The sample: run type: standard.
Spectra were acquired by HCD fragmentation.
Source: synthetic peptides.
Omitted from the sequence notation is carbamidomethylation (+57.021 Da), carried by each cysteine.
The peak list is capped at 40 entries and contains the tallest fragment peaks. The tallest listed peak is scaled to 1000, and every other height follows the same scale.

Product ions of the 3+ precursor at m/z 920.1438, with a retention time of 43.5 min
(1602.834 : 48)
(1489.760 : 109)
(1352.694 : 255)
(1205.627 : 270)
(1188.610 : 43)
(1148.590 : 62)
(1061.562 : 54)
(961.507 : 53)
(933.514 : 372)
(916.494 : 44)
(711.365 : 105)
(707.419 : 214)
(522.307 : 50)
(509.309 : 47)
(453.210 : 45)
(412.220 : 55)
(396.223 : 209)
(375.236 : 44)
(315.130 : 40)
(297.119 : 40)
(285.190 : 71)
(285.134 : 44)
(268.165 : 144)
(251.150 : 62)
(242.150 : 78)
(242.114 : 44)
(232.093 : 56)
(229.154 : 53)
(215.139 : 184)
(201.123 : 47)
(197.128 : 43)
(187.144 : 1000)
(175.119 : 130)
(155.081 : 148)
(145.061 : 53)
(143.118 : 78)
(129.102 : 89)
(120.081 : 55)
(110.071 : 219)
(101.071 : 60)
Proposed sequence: TLSGSPGLQLSDLHFGSQPEGKFSLR
Posterior probability: 90%
Modified residues: none
Chemical formula: C122H192N34O39
Intensity explained: 88%
Bonds covered: 11 of 25
Residues the ladder does not order: T1-L2, S3-D12, G16-S17, P19-E20, G21-K22, S24-L25
Annotated peaks:
y1 +R: 175.119
y3 +SL: 375.236
y4 +F: 522.307
y6 +GK: 707.419
y8 +PE: 933.514
y9 +Q: 1061.562
y11 +GS: 1205.627
y12 +F: 1352.694
y13 +H: 1489.760
y14 +L: 1602.834
b2 +TL: 215.139
y8-NH3: 916.494
y11-NH3: 1188.610
b2-H2O: 197.128
a2: 187.144
internal SG: 145.061
internal PG: 155.081
internal LS: 201.123
internal SGS: 232.093
internal GSP: 242.114
internal LQ: 242.150
internal LH: 251.150
internal PGL: 268.165
internal HF: 285.134
internal PGLQ: 396.223
internal PEGK: 412.220
internal SDLH: 453.210
internal PGLQL: 509.309
Q immonium: 101.071
H immonium: 110.071
F immonium: 120.081